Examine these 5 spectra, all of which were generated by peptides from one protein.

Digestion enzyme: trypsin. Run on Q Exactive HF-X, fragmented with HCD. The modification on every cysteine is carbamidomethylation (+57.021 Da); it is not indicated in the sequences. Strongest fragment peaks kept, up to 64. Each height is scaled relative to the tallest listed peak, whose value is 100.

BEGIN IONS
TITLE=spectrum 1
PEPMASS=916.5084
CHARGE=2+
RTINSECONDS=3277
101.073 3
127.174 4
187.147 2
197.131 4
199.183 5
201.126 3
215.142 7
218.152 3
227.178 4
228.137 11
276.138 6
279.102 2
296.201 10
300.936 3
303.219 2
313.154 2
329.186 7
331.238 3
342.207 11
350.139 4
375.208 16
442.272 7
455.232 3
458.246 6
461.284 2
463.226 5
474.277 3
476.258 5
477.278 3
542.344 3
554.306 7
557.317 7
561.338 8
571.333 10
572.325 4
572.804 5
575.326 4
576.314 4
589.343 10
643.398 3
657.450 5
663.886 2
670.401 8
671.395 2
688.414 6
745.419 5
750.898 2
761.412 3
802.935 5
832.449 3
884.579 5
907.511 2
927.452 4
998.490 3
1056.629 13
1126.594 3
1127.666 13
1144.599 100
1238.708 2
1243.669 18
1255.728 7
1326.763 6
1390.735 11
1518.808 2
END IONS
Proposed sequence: LTVQFVPSQAAETLEAK
Confidence: near certain
Lower-ranked matches: none close
Fragment assignments:
101.073 → Q immonium
187.147 → a2
197.131 → b2-H2O
201.126 → y2-NH3
215.142 → b2
218.152 → y2
228.137 → internal-VQ
276.138 → internal-QF
296.201 → b3-H2O
313.154 → internal-PSQ
329.186 → y3-H2O
375.208 → internal-VQF
442.272 → b4
455.232 → internal-PSQAA
474.277 → internal-VQFV
476.258 → internal-TVQF
571.333 → b5-H2O
572.804 → y11++
589.343 → b5
670.401 → b6-H2O
688.414 → b6
750.898 → y14-H2O++
761.412 → y7
832.449 → y8
1126.594 → y11-H2O
1144.599 → y11
1243.669 → y12
1390.735 → y13
1518.808 → y14

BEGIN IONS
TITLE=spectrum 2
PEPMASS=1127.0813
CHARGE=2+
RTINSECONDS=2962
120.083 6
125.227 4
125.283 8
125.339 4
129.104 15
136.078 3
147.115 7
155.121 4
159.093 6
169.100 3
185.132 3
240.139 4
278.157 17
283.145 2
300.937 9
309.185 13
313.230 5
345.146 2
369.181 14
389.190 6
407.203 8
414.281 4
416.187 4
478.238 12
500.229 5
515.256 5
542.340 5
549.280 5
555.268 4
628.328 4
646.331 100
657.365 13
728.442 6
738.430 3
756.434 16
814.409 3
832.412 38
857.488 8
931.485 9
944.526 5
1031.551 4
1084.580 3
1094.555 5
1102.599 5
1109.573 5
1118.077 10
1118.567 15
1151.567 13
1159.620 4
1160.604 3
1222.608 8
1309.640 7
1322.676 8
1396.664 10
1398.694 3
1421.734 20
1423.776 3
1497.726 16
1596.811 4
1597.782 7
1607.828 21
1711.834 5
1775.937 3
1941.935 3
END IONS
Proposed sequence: KIATQDVTSSAGYVWPAAEMK
Confidence: near certain
Lower-ranked matches: none close
Fragment assignments:
129.104 → y1-H2O
136.078 → Y immonium
147.115 → y1
159.093 → W immonium
169.100 → internal-PA
185.132 → internal-IA
240.139 → internal-PAA
278.157 → y2
313.230 → b3
345.146 → internal-TQD
369.181 → internal-PAAE
389.190 → y3-H2O
407.203 → y3
414.281 → b4
478.238 → y4
542.340 → b5
549.280 → y5
646.331 → y6
657.365 → b6
728.442 → a7
738.430 → b7-H2O
756.434 → b7
814.409 → y7-H2O
832.412 → y7
857.488 → b8
931.485 → y8
944.526 → b9
1031.551 → b10
1084.580 → b11-H2O
1094.555 → y9
1102.599 → b11
1118.077 → precursor-H2O++
1118.567 → precursor-NH3++
1151.567 → y10
1159.620 → b12
1222.608 → y11
1309.640 → y12
1322.676 → b13
1396.664 → y13
1421.734 → b14
1497.726 → y14
1607.828 → b15
1711.834 → y16
1775.937 → b17

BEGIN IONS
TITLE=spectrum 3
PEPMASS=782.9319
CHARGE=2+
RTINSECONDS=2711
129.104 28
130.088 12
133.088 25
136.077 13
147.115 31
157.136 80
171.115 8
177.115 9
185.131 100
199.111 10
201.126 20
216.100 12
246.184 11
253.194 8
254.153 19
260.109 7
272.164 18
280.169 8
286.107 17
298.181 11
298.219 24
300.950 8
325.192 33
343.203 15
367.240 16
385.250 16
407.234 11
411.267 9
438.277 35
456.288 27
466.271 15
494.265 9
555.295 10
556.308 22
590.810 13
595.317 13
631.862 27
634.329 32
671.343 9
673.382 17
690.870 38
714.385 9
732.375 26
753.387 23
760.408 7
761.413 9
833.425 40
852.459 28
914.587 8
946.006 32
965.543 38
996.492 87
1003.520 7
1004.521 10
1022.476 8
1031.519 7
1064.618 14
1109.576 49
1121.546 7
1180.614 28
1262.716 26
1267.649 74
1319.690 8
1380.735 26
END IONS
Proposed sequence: AIISAIYTHEGYVK
Confidence: near certain
Lower-ranked matches: none close
Fragment assignments:
129.104 → y1-H2O
130.088 → y1-NH3
136.077 → Y immonium
147.115 → y1
157.136 → a2
185.131 → b2
201.126 → internal-IS
246.184 → y2
254.153 → internal-ISA-H2O
272.164 → internal-ISA
298.219 → b3
367.240 → b4-H2O
385.250 → b4
438.277 → b5-H2O
456.288 → b5
466.271 → y4
555.295 → y9++
590.810 → y10++
595.317 → y5
634.329 → y11++
690.870 → y12++
732.375 → y6
833.425 → y7
996.492 → y8
1109.576 → y9
1180.614 → y10
1267.649 → y11
1319.690 → b12
1380.735 → y12

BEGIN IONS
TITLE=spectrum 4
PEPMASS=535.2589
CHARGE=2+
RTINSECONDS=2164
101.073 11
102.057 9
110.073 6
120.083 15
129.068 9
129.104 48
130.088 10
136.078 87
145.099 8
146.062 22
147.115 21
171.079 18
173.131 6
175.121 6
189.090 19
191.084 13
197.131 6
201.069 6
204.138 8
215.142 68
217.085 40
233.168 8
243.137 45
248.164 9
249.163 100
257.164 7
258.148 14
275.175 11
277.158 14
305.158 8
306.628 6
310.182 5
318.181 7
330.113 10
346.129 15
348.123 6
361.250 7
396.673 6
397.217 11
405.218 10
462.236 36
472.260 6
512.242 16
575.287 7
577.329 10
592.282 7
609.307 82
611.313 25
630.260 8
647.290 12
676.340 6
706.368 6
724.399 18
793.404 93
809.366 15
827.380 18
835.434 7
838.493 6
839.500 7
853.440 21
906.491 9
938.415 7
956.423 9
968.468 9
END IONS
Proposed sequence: TDELVDSYK
Confidence: very likely
Lower-ranked matches: none close
Fragment assignments:
102.057 → E immonium
129.104 → y1-H2O
130.088 → y1-NH3
136.078 → Y immonium
147.115 → y1
189.090 → a2
217.085 → b2
310.182 → y2
346.129 → b3
397.217 → y3
512.242 → y4
611.313 → y5
724.399 → y6
835.434 → y7-H2O
853.440 → y7
968.468 → y8

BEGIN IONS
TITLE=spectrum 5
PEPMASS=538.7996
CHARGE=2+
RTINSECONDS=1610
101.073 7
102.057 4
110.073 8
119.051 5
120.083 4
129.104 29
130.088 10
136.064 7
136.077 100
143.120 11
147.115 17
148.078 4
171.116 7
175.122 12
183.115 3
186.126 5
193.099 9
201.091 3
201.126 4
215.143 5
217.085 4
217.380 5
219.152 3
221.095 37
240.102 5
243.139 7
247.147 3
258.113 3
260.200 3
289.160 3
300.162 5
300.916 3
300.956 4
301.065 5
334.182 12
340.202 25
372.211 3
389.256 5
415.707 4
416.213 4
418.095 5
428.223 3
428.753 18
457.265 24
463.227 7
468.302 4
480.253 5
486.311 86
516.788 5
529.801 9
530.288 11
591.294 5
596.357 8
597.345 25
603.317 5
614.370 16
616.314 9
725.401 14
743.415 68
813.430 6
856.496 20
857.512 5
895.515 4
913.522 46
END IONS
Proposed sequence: YGIEQPGGKK
Confidence: near certain
Lower-ranked matches: none close
Fragment assignments:
101.073 → Q immonium
102.057 → E immonium
129.104 → y1-H2O
130.088 → y1-NH3
136.077 → Y immonium
143.120 → internal-GI-CO
147.115 → y1
171.116 → internal-GI
186.126 → internal-GK
193.099 → a2
215.143 → internal-IE-CO
221.095 → b2
240.102 → internal-EQ-H2O
243.139 → internal-IE
258.113 → internal-EQ
300.162 → internal-GIE
334.182 → b3
340.202 → internal-PGGK
372.211 → y7++
389.256 → y4
428.223 → internal-GIEQ
428.753 → y8++
457.265 → y9++
463.227 → b4
486.311 → y5
530.288 → precursor-NH3++
597.345 → y6-NH3
614.370 → y6
725.401 → y7-H2O
743.415 → y7
856.496 → y8
895.515 → y9-H2O
913.522 → y9

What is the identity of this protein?
Phosphate/phosphite/phosphonate ABC transporter substrate-binding protein (RAK27_07230, A0AAW9JT57, Carnobacterium maltaromaticum).

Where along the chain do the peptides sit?
LTVQFVPSQAAETLEAK (41-57), YGIEQPGGKK (121-130), TDELVDSYK (131-139), KIATQDVTSSAGYVWPAAEMK (160-180), AIISAIYTHEGYVK (278-291).

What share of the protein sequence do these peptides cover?
That is 71 of 309 residues, so 23%.